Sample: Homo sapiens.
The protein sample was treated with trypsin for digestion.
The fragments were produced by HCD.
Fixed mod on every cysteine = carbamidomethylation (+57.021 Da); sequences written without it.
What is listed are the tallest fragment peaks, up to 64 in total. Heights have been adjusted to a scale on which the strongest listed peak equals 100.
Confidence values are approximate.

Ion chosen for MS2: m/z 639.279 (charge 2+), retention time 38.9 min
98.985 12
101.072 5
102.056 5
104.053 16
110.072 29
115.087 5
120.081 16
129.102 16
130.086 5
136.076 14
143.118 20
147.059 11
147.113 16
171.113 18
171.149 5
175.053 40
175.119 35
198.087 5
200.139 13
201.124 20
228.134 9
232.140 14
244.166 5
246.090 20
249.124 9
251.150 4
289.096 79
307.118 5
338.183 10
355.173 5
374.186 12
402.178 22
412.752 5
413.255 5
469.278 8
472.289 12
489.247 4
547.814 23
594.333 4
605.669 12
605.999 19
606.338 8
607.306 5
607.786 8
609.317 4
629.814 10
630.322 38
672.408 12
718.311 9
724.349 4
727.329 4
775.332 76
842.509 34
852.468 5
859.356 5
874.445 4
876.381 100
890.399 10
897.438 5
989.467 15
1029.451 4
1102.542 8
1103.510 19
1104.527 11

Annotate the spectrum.
876.381 → y(8)
289.096 → b(2)
775.332 → y(7)
175.053 → b(1)
175.119 → y(1)
402.178 → b(3)
1103.510 → y(10)
104.053 → imm(M)
989.467 → y(9)
232.140 → y(2)
200.139 → int(NL-CO)
374.186 → a(3)
147.059 → a(1)
718.311 → y(6)
228.134 → int(NL)
102.056 → imm(E)
101.072 → imm(Q)
859.356 → y(8)-NH3
489.247 → y(4)

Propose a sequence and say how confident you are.
[Carbamyl]-MNLTGNDQEGR
Confidence: firm, 99%

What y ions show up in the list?
y1, y2, y4, y6, y7, y8, y9 and y10.

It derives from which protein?
MAX gene-associated protein (MGA, Q8IWI9), residues 3028 to 3038.

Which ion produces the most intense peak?
It is y(8) at m/z 876.381: the last 8 residues (TGNDQEGR), charge 1+.

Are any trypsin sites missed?
No missed cleavages.